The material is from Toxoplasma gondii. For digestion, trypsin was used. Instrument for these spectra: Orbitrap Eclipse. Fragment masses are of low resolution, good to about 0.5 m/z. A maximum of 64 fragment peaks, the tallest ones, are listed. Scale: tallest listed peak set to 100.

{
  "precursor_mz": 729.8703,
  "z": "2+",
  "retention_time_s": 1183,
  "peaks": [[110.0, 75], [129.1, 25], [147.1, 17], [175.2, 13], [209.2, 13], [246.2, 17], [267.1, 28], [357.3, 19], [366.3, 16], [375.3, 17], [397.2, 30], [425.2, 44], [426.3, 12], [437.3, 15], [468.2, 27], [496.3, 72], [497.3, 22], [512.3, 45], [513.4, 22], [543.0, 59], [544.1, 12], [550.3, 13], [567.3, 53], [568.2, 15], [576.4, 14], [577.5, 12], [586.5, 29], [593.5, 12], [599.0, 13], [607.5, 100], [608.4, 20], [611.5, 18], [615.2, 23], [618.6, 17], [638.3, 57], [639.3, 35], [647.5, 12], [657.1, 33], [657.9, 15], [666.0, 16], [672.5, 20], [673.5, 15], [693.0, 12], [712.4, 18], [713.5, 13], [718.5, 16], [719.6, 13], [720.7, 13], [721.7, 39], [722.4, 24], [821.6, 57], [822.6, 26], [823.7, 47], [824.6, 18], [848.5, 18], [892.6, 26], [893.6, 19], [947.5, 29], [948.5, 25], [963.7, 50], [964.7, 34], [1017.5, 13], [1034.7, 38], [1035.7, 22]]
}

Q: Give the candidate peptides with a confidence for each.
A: DGDHAAAPLVHEVK, high

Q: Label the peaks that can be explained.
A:
  110.0 imm(H)
  129.1 y1-H2O
  147.1 y1
  246.2 y2
  357.3 y3-H2O
  375.3 y3
  397.2 a4
  425.2 b4
  426.3 b4 iso1
  468.2 a5
  496.3 b5
  497.3 b5 iso1
  512.3 y4
  543.0 b11++
  567.3 b6
  568.2 b6 iso1
  586.5 y11++
  607.5 b12++
  611.5 y5
  638.3 b7
  657.1 b13++
  672.5 y13++
  821.6 y7
  822.6 y7 iso1
  848.5 b9
  892.6 y8
  893.6 y8 iso1
  947.5 b10
  963.7 y9
  964.7 y9 iso1
  1034.7 y10
  1035.7 y10 iso1